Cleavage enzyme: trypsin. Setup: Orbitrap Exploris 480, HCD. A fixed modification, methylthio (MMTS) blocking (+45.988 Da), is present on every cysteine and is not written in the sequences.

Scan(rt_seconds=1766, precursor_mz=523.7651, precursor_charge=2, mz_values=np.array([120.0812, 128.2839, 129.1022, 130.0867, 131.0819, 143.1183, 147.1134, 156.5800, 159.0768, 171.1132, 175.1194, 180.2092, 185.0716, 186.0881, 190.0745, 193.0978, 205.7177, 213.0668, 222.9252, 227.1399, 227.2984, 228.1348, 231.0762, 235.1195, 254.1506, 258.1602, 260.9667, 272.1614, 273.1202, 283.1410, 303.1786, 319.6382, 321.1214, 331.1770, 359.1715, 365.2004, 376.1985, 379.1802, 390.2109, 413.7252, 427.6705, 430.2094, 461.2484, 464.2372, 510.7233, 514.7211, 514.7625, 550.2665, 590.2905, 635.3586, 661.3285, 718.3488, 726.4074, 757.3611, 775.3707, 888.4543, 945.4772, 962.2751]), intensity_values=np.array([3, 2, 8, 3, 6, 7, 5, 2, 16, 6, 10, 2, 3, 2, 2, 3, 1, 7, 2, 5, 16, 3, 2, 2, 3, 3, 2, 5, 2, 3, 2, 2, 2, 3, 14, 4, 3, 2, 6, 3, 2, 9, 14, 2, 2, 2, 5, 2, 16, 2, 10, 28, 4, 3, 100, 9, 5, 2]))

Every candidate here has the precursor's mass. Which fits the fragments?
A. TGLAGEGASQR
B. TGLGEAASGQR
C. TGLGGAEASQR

Answer C: TGLGGAEASQR.

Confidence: near certain, 99%
Fragment ions: 775.3707: y8; 718.3488: y7; 159.0768: b2; 590.2905: y5; 461.2484: y4; 661.3285: y6; 175.1194: y1; 888.4543: y9; 143.1183: int. GL-CO; 390.2109: y3; 171.1132: int. GL; 131.0819: a2; 514.7625: precursor-H2O^2; 945.4772: y10; 272.1614: b3; 254.1506: b3-H2O; 757.3611: y8-H2O; 228.1348: int. GLG; 186.0881: int. GGA; 303.1786: y2; 464.2372: y10-H2O^2; 379.1802: y8-H2O^2